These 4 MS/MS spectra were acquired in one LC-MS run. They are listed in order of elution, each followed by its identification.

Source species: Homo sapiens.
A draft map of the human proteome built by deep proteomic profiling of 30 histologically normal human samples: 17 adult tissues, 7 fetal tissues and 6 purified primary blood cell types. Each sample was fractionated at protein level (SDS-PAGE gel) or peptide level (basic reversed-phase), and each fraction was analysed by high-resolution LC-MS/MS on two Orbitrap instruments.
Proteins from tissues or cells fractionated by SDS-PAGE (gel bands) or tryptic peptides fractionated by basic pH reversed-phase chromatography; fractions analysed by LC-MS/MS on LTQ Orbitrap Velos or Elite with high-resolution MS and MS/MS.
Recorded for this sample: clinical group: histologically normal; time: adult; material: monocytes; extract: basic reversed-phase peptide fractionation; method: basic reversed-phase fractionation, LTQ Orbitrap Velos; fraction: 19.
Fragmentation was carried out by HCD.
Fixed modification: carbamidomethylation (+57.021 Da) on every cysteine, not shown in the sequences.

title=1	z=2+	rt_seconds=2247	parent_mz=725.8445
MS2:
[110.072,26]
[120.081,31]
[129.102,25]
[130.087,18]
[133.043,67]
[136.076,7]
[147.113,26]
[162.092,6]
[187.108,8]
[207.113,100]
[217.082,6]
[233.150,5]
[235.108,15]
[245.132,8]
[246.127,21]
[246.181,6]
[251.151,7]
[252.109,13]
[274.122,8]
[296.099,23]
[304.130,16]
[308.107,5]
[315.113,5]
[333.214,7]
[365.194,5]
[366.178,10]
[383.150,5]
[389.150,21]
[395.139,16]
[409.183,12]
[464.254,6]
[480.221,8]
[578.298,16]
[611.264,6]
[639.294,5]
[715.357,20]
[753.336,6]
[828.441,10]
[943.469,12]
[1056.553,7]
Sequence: SFCLDIHNMSVK
Estimated probability: 0.99
Other contenders: none found
Bond coverage: 10 of 11 | Protein match: 26S proteasome non-ATPase regulatory subunit 3 (PSMD3, O43242) | Residues the ladder does not order: S1-F2
Peak labels: immonium H (110.072); immonium F (120.081); y1-H2O+ (129.102); y1-NH3+ (130.087); immonium C(cam) (133.043); y1+ (147.113); int. SV (187.108); a2+ (207.113); b2+ (235.108); int. CL-CO (246.127); y2+ (246.181); int. IH (251.151); int. HN (252.109); int. CL (274.122); int. FC (308.107); y3+ (333.214); int. IHN (365.194); int. DIH (366.178); int. HNM (383.150); int. CLD (389.150); b3+ (395.139); y4+ (464.254); int. DIHN (480.221); y5+ (578.298); y6+ (715.357); y7+ (828.441); y8+ (943.469); y9+ (1056.553)

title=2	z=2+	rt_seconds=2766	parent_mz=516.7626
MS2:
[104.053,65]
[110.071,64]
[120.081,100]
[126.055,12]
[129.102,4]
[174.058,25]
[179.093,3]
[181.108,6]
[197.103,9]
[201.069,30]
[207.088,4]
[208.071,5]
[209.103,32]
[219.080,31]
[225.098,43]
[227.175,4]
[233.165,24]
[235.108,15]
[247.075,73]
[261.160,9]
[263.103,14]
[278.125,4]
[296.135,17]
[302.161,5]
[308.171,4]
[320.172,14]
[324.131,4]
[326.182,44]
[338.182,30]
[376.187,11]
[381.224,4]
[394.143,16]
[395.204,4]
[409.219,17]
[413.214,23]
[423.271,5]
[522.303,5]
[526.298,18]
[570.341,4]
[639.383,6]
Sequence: MDFILSHAV
Estimated probability: 0.99
Other contenders: none found
Bond coverage: 5 of 8 | Protein match: UDP-glucose:glycoprotein glucosyltransferase 1 (UGGT1, Q9NYU2) | Residues the ladder does not order: M1-D2, H7-V9
Peak labels: immonium M (104.053); immonium H (110.071); immonium F (120.081); int. HA-CO (181.108); int. SH-CO (197.103); int. SH-H2O (207.088); int. HA (209.103); a2+ (219.080); int. SH (225.098); int. IL (227.175); int. FI-CO (233.165); int. DF-CO (235.108); b2+ (247.075); int. FI (261.160); int. DF (263.103); int. SHA-H2O (278.125); int. SHA (296.135); y3-H2O+ (308.171); int. LSH-H2O (320.172); y3+ (326.182); int. LSH (338.182); int. DFI (376.187); b3+ (394.143); y4-H2O+ (395.204); int. LSHA (409.219); y4+ (413.214); y5+ (526.298); y6+ (639.383)

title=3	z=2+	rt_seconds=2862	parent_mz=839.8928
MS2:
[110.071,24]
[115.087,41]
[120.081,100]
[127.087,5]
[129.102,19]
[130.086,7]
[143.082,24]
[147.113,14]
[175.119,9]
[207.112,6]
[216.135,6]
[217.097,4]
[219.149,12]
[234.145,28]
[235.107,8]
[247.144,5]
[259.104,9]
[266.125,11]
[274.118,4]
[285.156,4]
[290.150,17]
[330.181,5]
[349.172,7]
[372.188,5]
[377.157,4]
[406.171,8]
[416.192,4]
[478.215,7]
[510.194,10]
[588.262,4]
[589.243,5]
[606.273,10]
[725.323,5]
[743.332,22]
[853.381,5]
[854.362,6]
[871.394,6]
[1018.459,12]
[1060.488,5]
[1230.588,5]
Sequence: (carb)-VFSGNLFQHQEDSK
Estimated probability: 0.99
Other contenders: none found
Bond coverage: 10 of 13 | Protein match: Protein Niban 2 (NIBAN2, Q96TA1) | Residues the ladder does not order: S3-L6
Peak labels: immonium H (110.071); a1+ (115.087); immonium F (120.081); y1-H2O+ (129.102); y1-NH3+ (130.086); b1+ (143.082); y1+ (147.113); int. FS-CO (207.112); y2-H2O+ (216.135); int. FS-H2O (217.097); y2+ (234.145); int. FS (235.107); int. SGN (259.104); int. QH (266.125); int. GNL (285.156); b2+ (290.150); y3+ (349.172); int. SGNL (372.188); int. FSGN (406.171); b4-H2O+ (416.192); y4+ (478.215); int. HQED (510.194); y5-H2O+ (588.262); y5-NH3+ (589.243); y5+ (606.273); y6-H2O+ (725.323); y6+ (743.332); y7-H2O+ (853.381); y7-NH3+ (854.362); y7+ (871.394); y8+ (1018.459)

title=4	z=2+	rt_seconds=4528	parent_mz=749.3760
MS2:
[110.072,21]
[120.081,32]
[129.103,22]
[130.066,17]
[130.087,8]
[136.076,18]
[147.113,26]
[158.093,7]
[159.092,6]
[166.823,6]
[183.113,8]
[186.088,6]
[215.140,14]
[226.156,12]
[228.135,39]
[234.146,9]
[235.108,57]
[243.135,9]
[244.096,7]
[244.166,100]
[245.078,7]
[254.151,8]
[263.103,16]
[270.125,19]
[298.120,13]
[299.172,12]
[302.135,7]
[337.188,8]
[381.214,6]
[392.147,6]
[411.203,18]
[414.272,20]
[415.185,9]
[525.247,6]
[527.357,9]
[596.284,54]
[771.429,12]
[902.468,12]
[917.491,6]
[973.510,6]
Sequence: (pyro)-QWLNAMDEIGLPK
Estimated probability: 0.99
Other contenders: none found
Bond coverage: 9 of 12 | Protein match: Ras GTPase-activating-like protein IQGAP1 (IQGAP1, P46940) | Residues the ladder does not order: Q1-W2, D7-E8, G10-L11
Peak labels: y1-H2O+ (129.103); y1-NH3+ (130.087); y1+ (147.113); int. NA-CO (158.093); immonium W (159.092); int. NA (186.088); int. EI-CO (215.140); y2-H2O+ (226.156); int. LN (228.135); int. EI (243.135); y2+ (244.166); int. DE (245.078); a2+ (270.125); b2+ (298.120); int. LNA (299.172); b3+ (411.203); y4+ (414.272); int. DEIG (415.185); b4+ (525.247); y5+ (527.357); b5+ (596.284); y7+ (771.429); y8+ (902.468); y9+ (973.510)